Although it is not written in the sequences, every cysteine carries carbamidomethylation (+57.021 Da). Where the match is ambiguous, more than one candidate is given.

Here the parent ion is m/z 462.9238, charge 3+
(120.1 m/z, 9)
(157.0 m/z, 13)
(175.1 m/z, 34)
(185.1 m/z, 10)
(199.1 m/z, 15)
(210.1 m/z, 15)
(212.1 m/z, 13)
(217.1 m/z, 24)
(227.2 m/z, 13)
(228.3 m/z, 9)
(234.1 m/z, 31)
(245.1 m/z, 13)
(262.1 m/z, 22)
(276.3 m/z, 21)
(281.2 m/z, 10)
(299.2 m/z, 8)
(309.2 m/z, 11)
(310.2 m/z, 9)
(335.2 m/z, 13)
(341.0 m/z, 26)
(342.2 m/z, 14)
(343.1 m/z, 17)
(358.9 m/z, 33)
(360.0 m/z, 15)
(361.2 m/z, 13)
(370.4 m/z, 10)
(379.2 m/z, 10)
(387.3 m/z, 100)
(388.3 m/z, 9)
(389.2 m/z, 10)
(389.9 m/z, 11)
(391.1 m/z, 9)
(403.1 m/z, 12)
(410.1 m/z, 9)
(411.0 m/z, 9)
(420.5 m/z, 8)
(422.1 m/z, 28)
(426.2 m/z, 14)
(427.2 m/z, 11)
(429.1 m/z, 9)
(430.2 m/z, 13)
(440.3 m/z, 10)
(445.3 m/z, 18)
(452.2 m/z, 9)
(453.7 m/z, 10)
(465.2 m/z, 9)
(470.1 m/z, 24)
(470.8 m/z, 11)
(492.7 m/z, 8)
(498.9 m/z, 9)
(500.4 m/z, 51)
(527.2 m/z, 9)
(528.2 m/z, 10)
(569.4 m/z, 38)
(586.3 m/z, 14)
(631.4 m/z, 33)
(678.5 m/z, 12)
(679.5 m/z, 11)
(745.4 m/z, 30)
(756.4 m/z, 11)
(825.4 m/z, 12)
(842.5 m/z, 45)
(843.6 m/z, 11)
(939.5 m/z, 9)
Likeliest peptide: NFVSPPNMIVIR
Estimated probability: 0.99
Theoretical neutral mass: 1385.7489 Da
Precursor error: +0.5 ppm
Matched intensity: 41%
Order taken from the database: N1-F2, V3-S4, V10-I11
Marked peaks: F immonium = 120.1, y(1) = 175.1, a(2) = 234.1, b(2)-NH3 = 245.1, b(2) = 262.1, b(3)-H2O = 343.1, b(7)^2+ = 379.2, y(3) = 387.3, y(3) isotope = 388.3, b(4)-H2O = 430.2, y(4) = 500.4, y(5) = 631.4, y(6) = 745.4, b(7) = 756.4, y(7) = 842.5, y(7) isotope = 843.6, y(8) = 939.5

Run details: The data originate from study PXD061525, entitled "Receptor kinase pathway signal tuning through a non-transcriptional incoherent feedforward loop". The sample was prepared from Arabidopsis thaliana. The study asks how CLE45 peptide signalling through the receptor kinase BAM3 regulates its downstream effector MAKR5 in Arabidopsis vascular development. MAKR5-GFP was immunoprecipitated from wild-type or bam3-2 backgrounds after mock or CLE45 treatment in three experiments (roots, seedlings, VISUAL-assay cotyledons). Interactors and MAKR5 phosphorylation were analysed by LC-MS/MS. Sample details: treatment: CLE45 peptide; material: roots; dose: 20 nM; time: 3 h treatment; extract: anti-GFP immunoprecipitate, gel lane 15-250 kDa. The peptides result from digestion with trypsin. Instrument = Orbitrap Fusion. Fragments were measured at unit resolution, so match them within 0.5 m/z.